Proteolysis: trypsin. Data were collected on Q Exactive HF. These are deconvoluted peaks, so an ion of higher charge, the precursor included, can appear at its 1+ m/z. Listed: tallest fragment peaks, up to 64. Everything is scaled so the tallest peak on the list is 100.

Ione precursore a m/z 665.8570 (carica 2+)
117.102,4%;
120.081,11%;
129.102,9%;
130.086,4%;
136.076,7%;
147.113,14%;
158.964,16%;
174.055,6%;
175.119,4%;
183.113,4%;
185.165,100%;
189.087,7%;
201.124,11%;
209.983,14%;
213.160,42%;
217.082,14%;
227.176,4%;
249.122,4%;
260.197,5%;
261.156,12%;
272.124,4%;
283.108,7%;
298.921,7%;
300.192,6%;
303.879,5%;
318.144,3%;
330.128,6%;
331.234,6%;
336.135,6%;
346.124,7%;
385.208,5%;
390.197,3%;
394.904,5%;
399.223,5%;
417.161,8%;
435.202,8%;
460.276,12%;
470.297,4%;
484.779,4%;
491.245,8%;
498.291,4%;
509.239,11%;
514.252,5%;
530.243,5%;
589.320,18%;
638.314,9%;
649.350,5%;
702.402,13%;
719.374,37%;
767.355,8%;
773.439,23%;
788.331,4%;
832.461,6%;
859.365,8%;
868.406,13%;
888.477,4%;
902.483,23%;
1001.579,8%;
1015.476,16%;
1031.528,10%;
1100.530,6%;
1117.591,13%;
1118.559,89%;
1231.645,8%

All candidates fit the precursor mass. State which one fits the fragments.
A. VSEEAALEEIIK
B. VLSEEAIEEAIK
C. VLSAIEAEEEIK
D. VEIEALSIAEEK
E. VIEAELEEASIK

It's B: VLSEEAIEEAIK.

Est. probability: 0.99
Marked peaks: {"129.102": "y1-18", "130.086": "y1-17", "147.113": "y1", "183.113": "internal LS-18", "185.165": "a2", "189.087": "internal SE-28", "201.124": "internal LS", "213.160": "b2", "217.082": "internal SE", "260.197": "y2", "300.192": "b3", "330.128": "internal EEA", "331.234": "y3", "346.124": "internal SEE", "417.161": "internal SEEA", "460.276": "y4", "589.320": "y5", "702.402": "y6", "773.439": "y7", "902.483": "y8", "1031.528": "y9", "1118.559": "y10", "1231.645": "y11"}